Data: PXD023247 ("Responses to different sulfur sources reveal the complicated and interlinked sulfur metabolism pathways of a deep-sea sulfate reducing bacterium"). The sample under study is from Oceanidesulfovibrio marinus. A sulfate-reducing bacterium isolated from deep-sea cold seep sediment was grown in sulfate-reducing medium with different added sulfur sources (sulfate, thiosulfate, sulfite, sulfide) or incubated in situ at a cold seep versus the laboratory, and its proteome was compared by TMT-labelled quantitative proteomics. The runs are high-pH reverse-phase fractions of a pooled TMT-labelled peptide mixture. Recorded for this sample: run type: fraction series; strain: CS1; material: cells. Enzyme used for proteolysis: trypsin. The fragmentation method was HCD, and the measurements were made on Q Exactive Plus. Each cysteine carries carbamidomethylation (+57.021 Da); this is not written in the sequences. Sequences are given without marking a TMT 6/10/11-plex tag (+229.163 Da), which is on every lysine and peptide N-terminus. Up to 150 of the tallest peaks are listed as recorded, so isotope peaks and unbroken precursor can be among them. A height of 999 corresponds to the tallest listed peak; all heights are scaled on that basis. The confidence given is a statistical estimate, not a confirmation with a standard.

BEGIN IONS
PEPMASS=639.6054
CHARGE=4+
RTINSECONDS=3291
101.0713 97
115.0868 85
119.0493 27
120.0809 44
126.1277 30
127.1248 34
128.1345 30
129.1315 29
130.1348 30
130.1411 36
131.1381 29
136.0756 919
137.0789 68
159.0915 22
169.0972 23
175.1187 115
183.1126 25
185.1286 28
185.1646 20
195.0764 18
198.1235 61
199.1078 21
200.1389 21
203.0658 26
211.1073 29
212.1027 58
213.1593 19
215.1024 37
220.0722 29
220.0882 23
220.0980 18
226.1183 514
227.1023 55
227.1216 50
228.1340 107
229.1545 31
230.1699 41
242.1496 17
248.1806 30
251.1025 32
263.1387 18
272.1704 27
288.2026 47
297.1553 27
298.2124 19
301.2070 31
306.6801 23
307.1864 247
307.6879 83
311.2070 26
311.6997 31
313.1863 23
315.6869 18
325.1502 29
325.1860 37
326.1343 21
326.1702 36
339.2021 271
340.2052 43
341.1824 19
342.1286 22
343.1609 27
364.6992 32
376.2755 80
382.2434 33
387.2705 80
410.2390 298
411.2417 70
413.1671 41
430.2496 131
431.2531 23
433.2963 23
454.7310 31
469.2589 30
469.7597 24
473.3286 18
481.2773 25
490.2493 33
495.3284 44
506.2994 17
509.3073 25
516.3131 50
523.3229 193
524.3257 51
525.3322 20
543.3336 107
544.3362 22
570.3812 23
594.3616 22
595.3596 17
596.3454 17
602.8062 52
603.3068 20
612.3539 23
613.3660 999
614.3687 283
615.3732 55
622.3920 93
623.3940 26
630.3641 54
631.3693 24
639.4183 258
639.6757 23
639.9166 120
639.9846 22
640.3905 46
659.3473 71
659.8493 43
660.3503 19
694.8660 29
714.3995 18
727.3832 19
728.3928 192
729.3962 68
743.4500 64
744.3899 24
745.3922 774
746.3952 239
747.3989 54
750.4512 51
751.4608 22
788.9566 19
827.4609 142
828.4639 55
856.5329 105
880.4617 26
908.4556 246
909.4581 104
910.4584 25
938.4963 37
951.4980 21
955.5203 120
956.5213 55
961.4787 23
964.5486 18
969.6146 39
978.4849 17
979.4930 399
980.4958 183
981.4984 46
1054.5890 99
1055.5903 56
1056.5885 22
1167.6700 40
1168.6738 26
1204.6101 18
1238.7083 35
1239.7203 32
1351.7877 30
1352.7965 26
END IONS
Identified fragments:
mz,ion
101.0713,imm. Q
126.1277,reporter
127.1248,reporter
128.1345,reporter
129.1315,reporter
130.1348,reporter
130.1411,reporter
131.1381,reporter
136.0756,imm. Y
137.0789,imm. Y M+1
169.0972,internal AP
175.1187,y1
185.1286,internal LA
185.1646,internal IV-CO
198.1235,internal PQ-CO
199.1078,internal PE-CO
200.1389,internal VQ-CO
203.0658,internal SD
213.1593,internal IV
215.1024,internal VD
226.1183,internal PQ
227.1023,internal PE
227.1216,internal PQ M+1
228.1340,internal VQ
230.1699,whole tag
242.1496,internal QL
288.2026,y2
297.1553,internal APQ
298.2124,internal LAI
301.2070,b1
307.1864,y5++
307.6879,y5++ M+1
313.1863,internal QLA
326.1702,internal PEV
339.2021,internal PQL
340.2052,internal PQL M+1
342.1286,internal DPE
343.1609,internal QVD
364.6992,y6++
387.2705,y3
410.2390,internal APQL
411.2417,internal APQL M+1
430.2496,b2
431.2531,b2 M+1
469.2589,y8-H2O++
469.7597,y8-H2O++ M+1
516.3131,y4
523.3229,internal PQLAI
524.3257,internal PQLAI M+1
525.3322,internal PQLAI M+2
543.3336,b3
544.3362,b3 M+1
596.3454,y5-NH3
612.3539,b4-H2O
613.3660,y5
614.3687,y5 M+1
615.3732,y5 M+2
622.3920,internal PQLAIV
623.3940,internal PQLAIV M+1
630.3641,b4
631.3693,b4 M+1
727.3832,b5-H2O
728.3928,y6
729.3962,y6 M+1
745.3922,b5
746.3952,b5 M+1
747.3989,b5 M+2
788.9566,y14++
827.4609,y7
828.4639,y7 M+1
880.4617,a6
908.4556,b6
909.4581,b6 M+1
910.4584,b6 M+2
938.4963,y8-NH3
951.4980,a7
955.5203,y8
956.5213,y8 M+1
961.4787,b7-H2O
979.4930,b7
980.4958,b7 M+1
981.4984,b7 M+2
1054.5890,y9
1055.5903,y9 M+1
1056.5885,y9 M+2
1167.6700,y10
1168.6738,y10 M+1
1204.6101,b9
1238.7083,y11
1239.7203,y11 M+1
1351.7877,y12
1352.7965,y12 M+1
Candidate: AELSDYAPQLAIVQVDPEVIR
Assignment confidence: firm
Modified residues: only the fixed ones | Formula: C112[13C]4H188N27[15N]O36 | Calculated monoisotopic mass: 2554.3846 Da | Backbone bonds with an ion: 19 of 20 | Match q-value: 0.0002 | Protein match: Polyribonucleotide nucleotidyltransferase (pnp, A0ABX6NLN8) | Precursor neutral mass: 2554.392 Da | Order not shown by the fragments: P8-Q9